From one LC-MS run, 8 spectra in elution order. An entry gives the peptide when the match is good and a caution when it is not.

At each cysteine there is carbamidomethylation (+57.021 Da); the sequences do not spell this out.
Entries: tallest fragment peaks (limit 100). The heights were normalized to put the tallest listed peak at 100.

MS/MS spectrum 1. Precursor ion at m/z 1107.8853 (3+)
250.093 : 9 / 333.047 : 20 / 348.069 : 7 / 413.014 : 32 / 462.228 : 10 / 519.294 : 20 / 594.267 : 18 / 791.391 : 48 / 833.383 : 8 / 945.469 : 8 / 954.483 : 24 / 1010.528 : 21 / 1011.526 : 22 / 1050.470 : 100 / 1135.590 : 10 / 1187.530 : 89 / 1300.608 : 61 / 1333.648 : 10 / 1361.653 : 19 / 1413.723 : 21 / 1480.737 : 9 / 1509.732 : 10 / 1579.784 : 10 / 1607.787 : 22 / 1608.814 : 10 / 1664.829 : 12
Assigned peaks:
462.228  y(4)
594.267  y(11)^2
791.391  y(7)
945.469  b(18)-17^2
1010.528  b(10)
1011.526  b(10) M+1
1050.470  y(10)
1135.590  b(21)^2
1187.530  y(11)
1300.608  y(12)
1361.653  b(13)
1509.732  y(14)-18
1579.784  a(15)
1607.787  b(15)
Suggested sequence: EALPGTIRGDYGMFVGKNIIHGSDSLESAER with an M+2 precursor, probable
Mods: none
Taxon: Bacillus subtilis

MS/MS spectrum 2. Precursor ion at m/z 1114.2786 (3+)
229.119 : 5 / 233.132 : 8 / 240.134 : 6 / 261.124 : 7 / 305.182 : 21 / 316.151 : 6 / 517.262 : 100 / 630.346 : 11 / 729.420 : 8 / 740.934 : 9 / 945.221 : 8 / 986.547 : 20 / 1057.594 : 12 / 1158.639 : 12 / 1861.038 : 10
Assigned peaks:
229.119  internal VE
233.132  a(2)
261.124  b(2)
305.182  y(3)
316.151  internal VES
517.262  y(5)
630.346  y(6)
729.420  y(7)
740.934  b(13)^2
986.547  y(10)
1057.594  y(11)
1158.639  y(12)
1861.038  b(17)-64
Suggested sequence: M[+15.9949]LKPLGDRVVIELVESEEKTASGIVLPDSAK with an M+1 precursor, probable
Mods: oxidation on M1
Taxon: Bacillus subtilis

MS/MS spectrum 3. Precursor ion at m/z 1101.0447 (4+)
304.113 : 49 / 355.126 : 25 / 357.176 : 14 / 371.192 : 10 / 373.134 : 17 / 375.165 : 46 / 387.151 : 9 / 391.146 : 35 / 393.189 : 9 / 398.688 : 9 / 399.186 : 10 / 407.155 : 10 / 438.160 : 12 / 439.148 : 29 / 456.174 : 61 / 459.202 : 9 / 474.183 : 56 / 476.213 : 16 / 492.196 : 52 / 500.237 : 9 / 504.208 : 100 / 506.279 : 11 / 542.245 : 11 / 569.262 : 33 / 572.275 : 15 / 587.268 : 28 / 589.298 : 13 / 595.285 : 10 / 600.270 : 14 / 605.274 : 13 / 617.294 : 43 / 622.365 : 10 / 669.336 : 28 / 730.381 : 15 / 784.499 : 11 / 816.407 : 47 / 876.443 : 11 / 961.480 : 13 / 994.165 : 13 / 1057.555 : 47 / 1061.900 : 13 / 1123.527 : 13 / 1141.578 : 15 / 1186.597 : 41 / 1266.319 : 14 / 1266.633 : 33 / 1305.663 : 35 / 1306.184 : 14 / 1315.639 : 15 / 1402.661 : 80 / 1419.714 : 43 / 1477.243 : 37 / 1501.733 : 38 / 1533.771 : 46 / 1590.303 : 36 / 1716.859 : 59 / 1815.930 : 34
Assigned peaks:
304.113  internal TSD
357.176  internal NEI
371.192  internal EQL
373.134  b(4)-18
375.165  internal PYN
387.151  internal EEQ
391.146  b(4)
393.189  y(3)
407.155  internal YNE
474.183  b(5)-18
492.196  b(5)
500.237  internal EEQL
504.208  internal PYNE
506.279  y(4)
587.268  b(6)-18
605.274  b(6)
617.294  internal PYNEI
669.336  y(5)
730.381  internal PYNEIL
816.407  y(6)
1057.555  y(8)
1186.597  y(9)
1305.663  y(22)^2
1315.639  y(10)
1402.661  y(11)
1501.733  y(12)
1533.771  y(26)^2
1590.303  y(27)^2
1716.859  y(14)
1815.930  y(15)
Suggested sequence: STSDTIPYNEILNDNISLEHEAKVSKVSEEQLFYLMSR with an M+1 precursor, possible; or STSDTIPYN[+0.9840]EILNDNISLEHEAKVSKVSEEQLFYLMSR, unlikely; or STSDTIPYNEILNDN[+0.9840]ISLEHEAKVSKVSEEQLFYLMSR, unlikely
Taxon: Bacillus subtilis

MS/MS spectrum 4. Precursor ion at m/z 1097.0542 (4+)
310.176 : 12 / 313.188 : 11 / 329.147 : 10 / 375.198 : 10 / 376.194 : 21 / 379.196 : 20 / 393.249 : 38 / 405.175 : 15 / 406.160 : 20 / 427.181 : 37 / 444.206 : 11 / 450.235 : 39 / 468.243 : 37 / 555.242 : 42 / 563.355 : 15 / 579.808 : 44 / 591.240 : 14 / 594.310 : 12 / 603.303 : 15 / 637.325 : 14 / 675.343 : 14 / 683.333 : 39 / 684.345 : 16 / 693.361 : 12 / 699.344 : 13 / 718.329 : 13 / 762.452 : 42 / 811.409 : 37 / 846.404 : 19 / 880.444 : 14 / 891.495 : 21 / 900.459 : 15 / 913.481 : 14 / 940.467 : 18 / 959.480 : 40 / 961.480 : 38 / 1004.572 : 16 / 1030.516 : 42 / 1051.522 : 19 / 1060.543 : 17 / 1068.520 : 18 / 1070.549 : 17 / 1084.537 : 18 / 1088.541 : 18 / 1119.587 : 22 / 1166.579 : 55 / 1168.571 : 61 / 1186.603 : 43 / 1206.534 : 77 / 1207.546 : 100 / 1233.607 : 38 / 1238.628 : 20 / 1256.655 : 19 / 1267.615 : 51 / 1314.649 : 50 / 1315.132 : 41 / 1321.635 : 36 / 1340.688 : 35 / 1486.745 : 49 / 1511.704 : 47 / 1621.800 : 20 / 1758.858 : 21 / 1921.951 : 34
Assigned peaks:
329.147  internal AEQ
393.249  y(3)
427.181  internal PEAE
555.242  internal PEAEQ
563.355  y(5)
683.333  internal PEAEQK
762.452  y(7)
811.409  y(14)^2
891.495  y(8)
959.480  b(26)^3
961.480  y(16)^2
1004.572  y(9)
1051.522  y(18)-18^2
1060.543  y(18)^2
1119.587  y(10)
1168.571  y(20)^2
1314.649  y(22)^2
1621.800  y(14)
1758.858  y(15)
1921.951  y(16)
Suggested sequence: LGIPEAEQKYLAGVSAQYESEVVYHNMKEDLEAQGIVFK with an M+2 precursor, likely

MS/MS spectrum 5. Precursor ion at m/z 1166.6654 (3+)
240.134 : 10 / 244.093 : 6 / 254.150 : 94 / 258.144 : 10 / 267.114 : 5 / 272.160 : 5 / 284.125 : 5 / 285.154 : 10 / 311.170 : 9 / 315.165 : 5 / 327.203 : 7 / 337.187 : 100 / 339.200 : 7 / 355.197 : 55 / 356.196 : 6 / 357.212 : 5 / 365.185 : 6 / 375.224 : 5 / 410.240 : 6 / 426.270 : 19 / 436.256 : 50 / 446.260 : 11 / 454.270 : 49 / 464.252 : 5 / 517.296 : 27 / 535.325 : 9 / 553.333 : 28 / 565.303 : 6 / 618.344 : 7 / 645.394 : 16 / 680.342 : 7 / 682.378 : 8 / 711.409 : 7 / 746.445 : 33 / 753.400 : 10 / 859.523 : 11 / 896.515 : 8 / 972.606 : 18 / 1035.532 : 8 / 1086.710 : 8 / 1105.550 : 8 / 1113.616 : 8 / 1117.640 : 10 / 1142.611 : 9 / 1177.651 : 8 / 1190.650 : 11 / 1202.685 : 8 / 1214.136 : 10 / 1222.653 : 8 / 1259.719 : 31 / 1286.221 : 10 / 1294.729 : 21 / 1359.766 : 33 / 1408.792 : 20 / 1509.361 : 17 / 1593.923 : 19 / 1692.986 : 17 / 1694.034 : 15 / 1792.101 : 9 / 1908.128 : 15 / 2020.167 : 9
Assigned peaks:
254.150  internal PGV
258.144  y(2)-18
285.154  internal NGI
327.203  internal INV
355.197  internal PGVT
357.212  y(3)-18
365.185  b(4)-17
375.224  y(3)
446.260  y(4)
464.252  b(5)-17
517.296  y(5)
553.333  internal PGVTVV
565.303  b(6)-17
645.394  y(6)
746.445  y(7)
859.523  y(8)
972.606  y(9)
1142.611  b(22)^2
1286.221  y(24)-17^2
1294.729  y(24)^2
1408.792  y(26)^2
1593.923  y(14)
1692.986  y(15)
1792.101  y(16)
2020.167  y(18)
Suggested sequence: NIPGVTVVEANGINVLDVVNHEKLLITKAAVEK with an M+1 precursor, possible; or NIPGVTVVEANGIN[+0.9840]VLDVVNHEKLLITKAAVEK, unlikely; or N[+0.9840]IPGVTVVEANGINVLDVVNHEKLLITKAAVEK, unlikely; or NIPGVTVVEAN[+0.9840]GINVLDVVNHEKLLITKAAVEK, unlikely
Taxon: Bacillus subtilis

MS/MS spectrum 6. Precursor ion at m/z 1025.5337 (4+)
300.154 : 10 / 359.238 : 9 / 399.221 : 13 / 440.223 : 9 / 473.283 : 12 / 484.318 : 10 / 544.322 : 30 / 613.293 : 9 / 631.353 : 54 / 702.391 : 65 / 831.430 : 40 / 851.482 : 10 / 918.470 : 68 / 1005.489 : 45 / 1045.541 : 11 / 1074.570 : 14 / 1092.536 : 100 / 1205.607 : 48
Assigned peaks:
300.154  internal LEG
359.238  y(3)
399.221  b(4)
473.283  y(4)
544.322  y(5)
631.353  y(6)
702.391  y(7)
831.430  y(8)
918.470  y(9)
1005.489  y(10)
1092.536  y(11)
1205.607  y(12)
Suggested sequence: VLEGLGATWEEVSLPHSKYALATYYLLSSSEASANLAR with an M+2 precursor, probable
Mods: none
Taxon: Bacillus subtilis

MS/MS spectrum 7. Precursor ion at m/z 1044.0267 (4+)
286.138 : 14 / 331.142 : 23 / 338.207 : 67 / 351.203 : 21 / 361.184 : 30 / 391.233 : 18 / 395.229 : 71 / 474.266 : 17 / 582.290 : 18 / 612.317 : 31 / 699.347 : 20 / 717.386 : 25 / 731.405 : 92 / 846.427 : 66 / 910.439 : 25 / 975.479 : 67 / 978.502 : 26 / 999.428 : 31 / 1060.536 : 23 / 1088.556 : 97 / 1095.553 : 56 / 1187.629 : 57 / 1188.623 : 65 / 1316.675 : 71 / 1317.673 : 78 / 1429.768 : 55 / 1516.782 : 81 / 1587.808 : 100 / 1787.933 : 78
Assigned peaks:
331.142  internal CAV
338.207  b(3)-18
361.184  y(3)
395.229  b(4)-18
474.266  y(4)
612.317  internal PLACAV
731.405  y(6)
846.427  y(7)
975.479  y(8)
1088.556  y(9)
1187.629  y(10)
1188.623  y(10) M+1
1316.675  y(11)
1317.673  y(11) M+1
1429.768  y(12)
1516.782  y(13)
1587.808  y(14)
1787.933  y(16)
Suggested sequence: EILGVFNPGSHGSTFGGNPLACAVSIASLEVLEDEKLADR with an M+3 precursor, possible; or EILGVFN[+0.9840]PGSHGSTFGGNPLACAVSIASLEVLEDEKLADR with an M+2 precursor, unlikely; or EILGVFNPGSHGSTFGGN[+0.9840]PLACAVSIASLEVLEDEKLADR with an M+2 precursor, unlikely
Taxon: Bacillus subtilis

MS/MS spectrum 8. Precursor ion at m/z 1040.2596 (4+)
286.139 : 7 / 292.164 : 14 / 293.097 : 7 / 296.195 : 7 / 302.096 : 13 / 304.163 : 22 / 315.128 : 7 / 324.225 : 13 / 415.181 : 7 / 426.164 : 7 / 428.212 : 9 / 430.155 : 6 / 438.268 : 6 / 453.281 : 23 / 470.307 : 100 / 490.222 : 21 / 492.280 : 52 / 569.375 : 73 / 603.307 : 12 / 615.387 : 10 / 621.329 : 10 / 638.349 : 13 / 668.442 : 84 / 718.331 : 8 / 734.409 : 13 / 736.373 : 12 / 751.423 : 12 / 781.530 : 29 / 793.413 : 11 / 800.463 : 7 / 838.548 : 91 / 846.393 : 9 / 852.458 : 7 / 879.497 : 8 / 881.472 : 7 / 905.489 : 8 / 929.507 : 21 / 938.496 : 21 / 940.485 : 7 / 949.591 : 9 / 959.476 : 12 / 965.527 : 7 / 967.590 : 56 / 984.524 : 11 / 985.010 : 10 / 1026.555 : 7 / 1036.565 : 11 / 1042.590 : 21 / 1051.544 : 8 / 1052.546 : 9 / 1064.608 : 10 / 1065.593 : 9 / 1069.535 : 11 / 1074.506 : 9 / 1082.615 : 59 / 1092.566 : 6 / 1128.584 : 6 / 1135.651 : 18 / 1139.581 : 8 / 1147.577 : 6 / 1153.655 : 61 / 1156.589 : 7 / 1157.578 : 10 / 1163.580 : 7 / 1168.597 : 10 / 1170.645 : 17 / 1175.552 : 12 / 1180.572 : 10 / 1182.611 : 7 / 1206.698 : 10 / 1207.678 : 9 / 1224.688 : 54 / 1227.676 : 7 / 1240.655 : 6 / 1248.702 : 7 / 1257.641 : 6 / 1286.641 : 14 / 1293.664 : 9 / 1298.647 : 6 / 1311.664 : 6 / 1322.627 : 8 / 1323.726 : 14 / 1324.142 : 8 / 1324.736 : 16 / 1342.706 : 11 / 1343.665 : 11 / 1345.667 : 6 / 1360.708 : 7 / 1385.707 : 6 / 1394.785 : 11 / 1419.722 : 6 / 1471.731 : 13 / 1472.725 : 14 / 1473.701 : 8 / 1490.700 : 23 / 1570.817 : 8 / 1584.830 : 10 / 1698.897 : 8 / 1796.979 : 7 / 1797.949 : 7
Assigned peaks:
492.280  y(4)
603.307  y(5)-18
621.329  y(5)
734.409  y(6)
881.472  y(7)
938.496  y(8)
985.010  b(17)^2
1051.544  y(9)-18
1052.546  y(9)-18 M+1
1069.535  y(9)
1157.578  b(20)^2
1168.597  y(10)
1257.641  y(22)^2
1311.664  b(11)
Suggested sequence: VSKVSEEQ[+0.9840]LFYLMSRGISEEEATEMIVMGFIEPFTK with an M+2 precursor, likely; or VSKVSEEQLFYLMSRGISEEEATEMIVMGFIEPFTK with an M+3 precursor, unlikely
Taxon: Bacillus subtilis

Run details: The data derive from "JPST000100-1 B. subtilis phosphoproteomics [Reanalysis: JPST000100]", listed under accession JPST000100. Sample from Bacillus subtilis. The digestion used trypsin. The measurements were made on TripleTOF 5600.